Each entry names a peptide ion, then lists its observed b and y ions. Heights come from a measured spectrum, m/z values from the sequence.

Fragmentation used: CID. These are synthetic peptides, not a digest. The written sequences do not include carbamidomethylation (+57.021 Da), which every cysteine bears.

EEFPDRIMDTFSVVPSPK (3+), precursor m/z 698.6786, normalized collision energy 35
244.17 50 y2
313.70 20 y6^2+
331.20 30 y3
357.21 10 y7^2+
387.67 10 b6^2+
406.16 30 b3
428.25 470 y4
444.22 20 b7^2+
481.27 30 y9^2+
503.21 20 b4
509.74 40 b8^2+
527.32 400 y5
538.78 10 y10^2+
567.25 80 b9^2+
604.30 70 y11^2+
617.77 160 b10^2+
618.24 140 b5
626.39 250 y6
691.31 200 b11^2+
713.42 320 y7
734.82 290 b12^2+
738.90 20 y13^2+
774.34 60 b6
784.36 170 b13^2+
833.89 999 b14^2+
844.94 40 y15^2+
860.49 140 y8
882.42 120 b15^2+
887.43 120 b7
925.94 160 b16^2+
961.54 80 y9
974.46 50 b17^2+
982.99 20 y17^2+
1018.47 50 b8
1076.56 30 y10
1133.49 30 b9
1234.54 20 b10

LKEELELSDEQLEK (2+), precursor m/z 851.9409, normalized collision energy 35
242.19 20 b2
276.16 50 y2
371.23 150 b3
389.24 120 y3
424.70 30 y7^2+
428.24 10 b7^2+
481.25 40 y8^2+
500.27 190 b4
517.30 150 y4
529.27 70 b9^2+
545.77 50 y9^2+
602.31 30 y10^2+
613.36 310 b5
646.34 639 y5
657.82 130 b11^2+
666.83 170 y11^2+
714.37 70 b12^2+
731.35 140 y12^2+
742.40 619 b6
761.37 509 y6
778.89 200 b13^2+
795.40 460 y13^2+
855.48 40 b7
942.51 260 b8
961.48 879 y8
1057.54 390 b9
1090.53 999 y9
1186.58 170 b10
1203.61 589 y10
1314.64 250 b11
1332.65 330 y11
1427.73 230 b12
1461.70 689 y12
1556.77 250 b13

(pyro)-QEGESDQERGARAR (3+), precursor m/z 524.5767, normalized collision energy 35
175.12 35 y1
237.15 12 y4^2+
241.08 116 b2
246.16 35 y2
265.66 151 y5^2+
298.10 70 b3
343.71 546 y6^2+
408.23 58 y7^2+
427.15 163 b4
472.26 999 y8^2+
514.18 58 b5
530.32 23 y5
573.29 465 y10^2+
629.20 105 b6
637.81 23 y11^2+
663.79 93 b12^2+
666.32 151 y12^2+
686.42 23 y6
699.31 58 b13^2+
757.26 12 b7
886.31 35 b8
1042.41 12 b9

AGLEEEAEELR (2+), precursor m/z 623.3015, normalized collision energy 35
242.15 140 b3
288.20 340 y2
371.19 220 b4
373.69 20 y6^2+
417.25 460 y3
438.21 30 y7^2+
500.24 230 b5
502.73 110 y8^2+
546.29 589 y4
559.27 500 y9^2+
587.78 170 y10^2+
617.33 669 y5
629.28 30 b6
700.31 280 b7
746.37 889 y6
829.36 290 b8
875.41 999 y7
958.40 280 b9
1004.45 549 y8
1071.48 230 b10
1117.54 40 y9

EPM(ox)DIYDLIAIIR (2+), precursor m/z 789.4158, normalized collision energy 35
288.20 150 y2
401.29 100 y3
472.32 609 y4
585.41 230 y5
602.25 50 b5
676.37 30 y11^2+
698.49 110 y6
724.89 20 y12^2+
765.31 10 b6
813.52 260 y7
880.34 10 b7
976.58 999 y8
1089.67 90 y9
1106.51 20 b9
1177.54 10 b10
1204.69 30 y10

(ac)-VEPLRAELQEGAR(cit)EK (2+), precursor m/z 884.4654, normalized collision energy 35
271.13 30 b2
276.16 500 y2
368.18 50 b3
409.70 20 y7^2+
419.23 10 b7^2+
433.24 200 y3
504.28 110 y4
530.77 80 y9^2+
561.30 420 y5
566.29 50 y10^2+
604.32 140 b10^2+
632.83 250 b11^2+
637.37 470 b5
644.34 40 y11^2+
668.35 130 b12^2+
690.34 460 y6
700.88 40 y12^2+
708.40 130 b6
746.89 240 b13^2+
749.40 989 y13^2+
811.41 310 b14^2+
813.93 190 y14^2+
818.40 260 y7
837.45 639 b7
931.48 90 y8
950.53 669 b8
1060.53 70 y9
1078.59 679 b9
1131.56 80 y10
1207.63 999 b10
1264.65 280 b11
1287.67 20 y11
1335.69 859 b12
1492.78 270 b13
1497.80 30 y13
1621.82 150 b14

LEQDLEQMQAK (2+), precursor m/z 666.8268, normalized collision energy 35
218.15 80 y2
243.13 160 b2
303.16 20 y5^2+
346.21 350 y3
367.68 20 y6^2+
371.19 120 b3
424.22 20 y7^2+
477.25 320 y4
481.73 40 y8^2+
486.22 90 b4
545.76 999 y9^2+
599.30 310 b5
605.31 490 y5
610.28 120 y10^2+
728.35 310 b6
734.35 639 y6
847.43 200 y7
856.40 210 b7
962.46 330 y8
987.45 220 b8
1090.52 450 y9
1115.50 250 b9
1186.54 240 b10

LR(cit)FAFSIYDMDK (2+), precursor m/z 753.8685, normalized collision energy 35
271.18 190 b2
393.18 50 y3
418.24 120 b3
418.74 20 b7^2+
489.28 90 b4
508.21 140 y4
509.73 20 y8^2+
557.78 10 b9^2+
618.78 130 y10^2+
636.35 40 b5
671.27 200 y5
697.33 20 y11^2+
723.38 100 b6
784.35 120 y6
836.47 30 b7
871.39 539 y7
1018.46 500 y8
1089.49 280 y9
1114.56 20 b9
1236.56 999 y10
1245.60 30 b10
1360.62 30 b11

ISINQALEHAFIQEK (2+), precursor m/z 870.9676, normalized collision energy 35
276.16 100 y2
314.21 60 b3
404.21 280 y3
428.25 60 b4
501.26 20 y8^2+
503.77 10 b9^2+
517.30 470 y4
539.29 70 b10^2+
556.31 140 b5
557.80 30 y9^2+
593.32 120 y10^2+
612.82 170 b11^2+
627.35 140 b6
657.35 70 y11^2+
664.37 759 y5
669.36 40 b12^2+
714.37 909 y12^2+
733.39 70 b13^2+
735.40 719 y6
740.43 150 b7
770.91 929 y13^2+
797.91 120 b14^2+
814.43 609 y14^2+
1001.51 879 y8
1006.53 360 b9
1077.57 609 b10
1114.59 739 y9
1185.63 829 y10
1224.64 699 b11
1313.68 130 y11
1337.72 999 b12
1427.73 90 y12
1465.78 400 b13
1540.81 10 y13
1594.82 230 b14

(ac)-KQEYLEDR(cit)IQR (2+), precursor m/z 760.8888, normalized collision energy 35
299.17 340 b2
303.18 220 y2
416.26 470 y3
417.21 120 b6^2+
428.21 410 b3
465.75 30 y7^2+
474.72 40 b7^2+
573.35 500 y4
591.28 420 b4
609.80 60 b9^2+
611.81 110 y9^2+
675.84 220 y10^2+
688.37 799 y5
704.36 529 b5
817.42 929 y6
833.40 300 b6
930.50 969 y7
948.43 619 b7
1093.56 769 y8
1105.52 130 b8
1218.60 220 b9
1222.61 999 y9
1346.66 220 b10
1350.66 30 y10